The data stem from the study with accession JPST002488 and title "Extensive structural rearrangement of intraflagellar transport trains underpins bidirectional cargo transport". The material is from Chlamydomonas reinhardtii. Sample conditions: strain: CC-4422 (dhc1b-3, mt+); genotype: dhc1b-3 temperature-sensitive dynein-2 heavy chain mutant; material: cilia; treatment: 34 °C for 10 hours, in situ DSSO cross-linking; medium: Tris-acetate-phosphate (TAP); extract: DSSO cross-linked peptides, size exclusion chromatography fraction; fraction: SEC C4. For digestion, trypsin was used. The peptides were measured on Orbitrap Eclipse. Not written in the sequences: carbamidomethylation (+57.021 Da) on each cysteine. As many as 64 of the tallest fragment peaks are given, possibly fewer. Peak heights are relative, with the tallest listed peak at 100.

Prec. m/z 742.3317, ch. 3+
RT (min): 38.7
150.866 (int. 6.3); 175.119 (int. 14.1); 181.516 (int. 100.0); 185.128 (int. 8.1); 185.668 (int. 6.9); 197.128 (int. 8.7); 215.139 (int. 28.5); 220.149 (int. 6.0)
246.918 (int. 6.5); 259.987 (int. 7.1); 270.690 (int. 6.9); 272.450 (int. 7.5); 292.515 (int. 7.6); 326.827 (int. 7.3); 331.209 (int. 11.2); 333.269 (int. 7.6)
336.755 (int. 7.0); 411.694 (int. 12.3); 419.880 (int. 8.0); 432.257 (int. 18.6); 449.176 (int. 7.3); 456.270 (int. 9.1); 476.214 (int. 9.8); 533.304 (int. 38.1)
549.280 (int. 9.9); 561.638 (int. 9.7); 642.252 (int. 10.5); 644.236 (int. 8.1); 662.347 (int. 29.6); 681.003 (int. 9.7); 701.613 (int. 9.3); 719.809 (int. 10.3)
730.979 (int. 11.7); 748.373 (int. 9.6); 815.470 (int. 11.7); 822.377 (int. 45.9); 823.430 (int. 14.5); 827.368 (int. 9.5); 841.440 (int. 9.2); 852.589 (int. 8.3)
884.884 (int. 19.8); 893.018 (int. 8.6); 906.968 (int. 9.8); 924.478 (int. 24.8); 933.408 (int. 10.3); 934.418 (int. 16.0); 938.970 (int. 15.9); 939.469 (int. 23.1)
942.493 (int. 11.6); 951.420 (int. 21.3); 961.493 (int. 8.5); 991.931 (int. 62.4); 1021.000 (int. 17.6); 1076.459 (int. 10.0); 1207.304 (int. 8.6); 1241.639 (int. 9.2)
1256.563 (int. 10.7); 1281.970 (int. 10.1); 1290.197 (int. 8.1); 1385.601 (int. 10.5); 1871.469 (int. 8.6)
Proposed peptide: ELDVDRLTGCDECETTGVR
Estimated confidence: 0.99
Formula: C87H145N27O37S2
Calculated monoisotopic mass: 2223.9736 Da
Explained intensity: 49%
Backbone bonds with an ion: 13 of 18
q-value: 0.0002
Protein match: Chloroplast DnaJ-like protein 1 (CDJ1, Q66YD3)
Residues: 191-209
Organism: Chlamydomonas reinhardtii
Residues the ladder does not order: E1-L2, R6-L7, G9-D11, G17-V18
Fragment annotation:
150.866 (int. 6.3) unknown; 175.119 (int. 14.1) y1; 181.516 (int. 100.0) unknown; 185.128 (int. 8.1) unknown; 185.668 (int. 6.9) unknown; 197.128 (int. 8.7) unknown; 215.139 (int. 28.5) a2; 220.149 (int. 6.0) unknown
246.918 (int. 6.5) unknown; 259.987 (int. 7.1) unknown; 270.690 (int. 6.9) unknown; 272.450 (int. 7.5) unknown; 292.515 (int. 7.6) unknown; 326.827 (int. 7.3) unknown; 331.209 (int. 11.2) y3; 333.269 (int. 7.6) unknown
336.755 (int. 7.0) unknown; 411.694 (int. 12.3) y7^2; 419.880 (int. 8.0) unknown; 432.257 (int. 18.6) y4; 449.176 (int. 7.3) unknown; 456.270 (int. 9.1) unknown; 476.214 (int. 9.8) y8^2; 533.304 (int. 38.1) y5
549.280 (int. 9.9) unknown; 561.638 (int. 9.7) unknown; 642.252 (int. 10.5) y11^2; 644.236 (int. 8.1) unknown; 662.347 (int. 29.6) y6; 681.003 (int. 9.7) unknown; 701.613 (int. 9.3) unknown; 719.809 (int. 10.3) unknown
730.979 (int. 11.7) unknown; 748.373 (int. 9.6) unknown; 815.470 (int. 11.7) unknown; 822.377 (int. 45.9) y7; 823.430 (int. 14.5) b7-H2O; 827.368 (int. 9.5) y14^2; 841.440 (int. 9.2) b7; 852.589 (int. 8.3) unknown
884.884 (int. 19.8) y15^2; 893.018 (int. 8.6) unknown; 906.968 (int. 9.8) unknown; 924.478 (int. 24.8) b8-H2O; 933.408 (int. 10.3) y8-H2O; 934.418 (int. 16.0) y16^2; 938.970 (int. 15.9) unknown; 939.469 (int. 23.1) unknown
942.493 (int. 11.6) b8; 951.420 (int. 21.3) y8; 961.493 (int. 8.5) unknown; 991.931 (int. 62.4) y17^2; 1021.000 (int. 17.6) unknown; 1076.459 (int. 10.0) unknown; 1207.304 (int. 8.6) unknown; 1241.639 (int. 9.2) unknown
1256.563 (int. 10.7) b11-H2O; 1281.970 (int. 10.1) unknown; 1290.197 (int. 8.1) unknown; 1385.601 (int. 10.5) b12-H2O; 1871.469 (int. 8.6) unknown